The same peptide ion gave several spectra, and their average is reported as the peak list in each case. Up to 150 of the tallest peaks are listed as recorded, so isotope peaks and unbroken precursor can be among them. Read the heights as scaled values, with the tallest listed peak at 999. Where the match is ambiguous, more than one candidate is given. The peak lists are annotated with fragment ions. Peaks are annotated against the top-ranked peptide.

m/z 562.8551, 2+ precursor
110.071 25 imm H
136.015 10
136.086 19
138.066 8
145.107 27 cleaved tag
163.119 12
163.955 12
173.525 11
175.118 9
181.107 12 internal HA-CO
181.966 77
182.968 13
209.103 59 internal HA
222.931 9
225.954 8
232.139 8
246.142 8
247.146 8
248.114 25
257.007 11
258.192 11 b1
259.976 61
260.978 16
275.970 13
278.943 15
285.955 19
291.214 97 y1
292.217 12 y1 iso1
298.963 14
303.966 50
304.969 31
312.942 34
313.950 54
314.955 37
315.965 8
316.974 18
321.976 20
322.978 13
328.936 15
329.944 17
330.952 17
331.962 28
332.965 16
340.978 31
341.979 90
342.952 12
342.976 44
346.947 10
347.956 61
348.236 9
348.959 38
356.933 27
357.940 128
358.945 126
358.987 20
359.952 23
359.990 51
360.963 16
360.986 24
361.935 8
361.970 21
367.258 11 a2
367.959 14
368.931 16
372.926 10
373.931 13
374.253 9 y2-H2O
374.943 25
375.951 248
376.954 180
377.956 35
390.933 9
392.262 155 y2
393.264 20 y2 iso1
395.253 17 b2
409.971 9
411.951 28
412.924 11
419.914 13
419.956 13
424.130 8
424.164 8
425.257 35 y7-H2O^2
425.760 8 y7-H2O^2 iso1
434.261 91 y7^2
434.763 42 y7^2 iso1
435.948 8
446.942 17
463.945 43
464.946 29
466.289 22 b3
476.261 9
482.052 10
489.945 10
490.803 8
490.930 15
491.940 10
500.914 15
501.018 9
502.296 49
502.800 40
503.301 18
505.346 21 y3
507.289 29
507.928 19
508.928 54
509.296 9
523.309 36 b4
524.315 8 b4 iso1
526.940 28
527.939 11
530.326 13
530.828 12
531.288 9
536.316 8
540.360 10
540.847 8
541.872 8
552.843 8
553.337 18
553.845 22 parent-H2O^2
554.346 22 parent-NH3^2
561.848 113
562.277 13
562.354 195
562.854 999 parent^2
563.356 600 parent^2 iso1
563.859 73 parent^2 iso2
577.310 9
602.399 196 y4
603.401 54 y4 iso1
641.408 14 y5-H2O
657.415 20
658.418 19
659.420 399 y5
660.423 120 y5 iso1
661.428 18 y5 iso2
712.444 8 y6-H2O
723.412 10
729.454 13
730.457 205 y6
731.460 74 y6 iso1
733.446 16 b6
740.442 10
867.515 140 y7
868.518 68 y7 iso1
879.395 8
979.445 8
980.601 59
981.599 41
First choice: [iTRAQ4plex]-IHAGPITK[iTRAQ4plex]
Estimated confidence: 0.99
Modified residues: an iTRAQ 4-plex tag on the N-terminus and an iTRAQ 4-plex tag on K8
Chemical formula: C46[13C]6H89N13[15N]2O12
Theoretical neutral mass: 1123.6957 Da
Residues whose order the peaks leave open: none

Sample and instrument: Source organism: Plasmodium falciparum. The spectra were recorded with HCD fragmentation.